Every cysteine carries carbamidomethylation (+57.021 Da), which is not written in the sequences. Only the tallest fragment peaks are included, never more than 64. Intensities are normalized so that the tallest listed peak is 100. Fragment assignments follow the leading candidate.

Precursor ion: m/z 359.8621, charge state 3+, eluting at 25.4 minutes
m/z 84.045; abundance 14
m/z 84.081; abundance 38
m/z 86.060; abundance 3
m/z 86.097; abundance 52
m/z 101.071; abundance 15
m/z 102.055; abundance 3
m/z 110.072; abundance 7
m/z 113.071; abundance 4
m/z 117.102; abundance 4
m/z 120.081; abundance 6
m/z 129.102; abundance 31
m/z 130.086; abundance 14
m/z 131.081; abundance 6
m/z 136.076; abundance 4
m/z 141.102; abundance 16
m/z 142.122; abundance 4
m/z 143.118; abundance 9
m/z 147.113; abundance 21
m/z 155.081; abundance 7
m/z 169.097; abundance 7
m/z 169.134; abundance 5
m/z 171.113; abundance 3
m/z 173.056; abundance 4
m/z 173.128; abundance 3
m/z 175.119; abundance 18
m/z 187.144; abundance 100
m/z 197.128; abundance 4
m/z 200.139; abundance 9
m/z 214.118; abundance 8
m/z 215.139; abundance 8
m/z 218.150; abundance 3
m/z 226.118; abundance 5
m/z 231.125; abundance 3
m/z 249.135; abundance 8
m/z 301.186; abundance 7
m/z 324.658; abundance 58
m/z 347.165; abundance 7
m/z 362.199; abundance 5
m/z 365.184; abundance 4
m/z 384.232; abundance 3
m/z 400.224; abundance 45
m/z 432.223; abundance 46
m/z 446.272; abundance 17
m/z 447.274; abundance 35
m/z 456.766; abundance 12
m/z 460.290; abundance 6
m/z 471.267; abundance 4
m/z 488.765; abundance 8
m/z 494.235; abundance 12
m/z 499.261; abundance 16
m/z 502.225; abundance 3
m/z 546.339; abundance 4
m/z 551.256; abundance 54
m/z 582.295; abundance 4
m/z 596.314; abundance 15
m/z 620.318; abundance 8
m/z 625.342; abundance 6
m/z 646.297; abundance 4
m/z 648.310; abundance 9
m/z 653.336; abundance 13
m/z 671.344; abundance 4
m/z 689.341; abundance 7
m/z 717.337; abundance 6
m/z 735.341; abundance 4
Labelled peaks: y_1 +K = 147.113, y_2 +A = 218.150, y_3 +M[+15.9949] = 365.184, y_8++ = 432.223, y_9++ +L = 488.765, b_2 +TL = 215.139, y_1-H2O = 129.102, y_1-NH3 = 130.086, y_2-H2O = 200.139, y_3-CH4SO = 301.186, y_8-CH4SO++ = 400.224, y_9-CH4SO++ = 456.766, b_2-H2O = 197.128, a_2 = 187.144, internal GGIR = 384.232, K-NH3 immonium = 84.081, L/I immonium = 86.097
Proposed sequence: TLGGIRDM[+15.9949]AK (confidence 99%)
Theoretical neutral mass: 1076.5648 Da | Matched intensity: 46% | Backbone bonds with an ion: 5 of 9 | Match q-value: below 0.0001 | Protein match: Small ribosomal subunit protein uS2 (rpsB, A0A9R0NTT9) | Taxon: Amycolatopsis mediterranei | Measured neutral mass: 1076.564 Da | Order not shown by the fragments: G3-D7
Likely interfering peptide: APGFGDR (2+), giving b_2 = 169.097, y_1 = 175.119, b_3 = 226.118, y_3 = 347.165, y_4 = 494.235, y_5 = 551.256, y_6 = 648.310

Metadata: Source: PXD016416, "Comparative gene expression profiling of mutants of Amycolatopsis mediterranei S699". The sample under study is from Amycolatopsis mediterranei S699. Sample conditions: material: cells. The proteins had been digested by trypsin. The spectra were recorded on Q Exactive.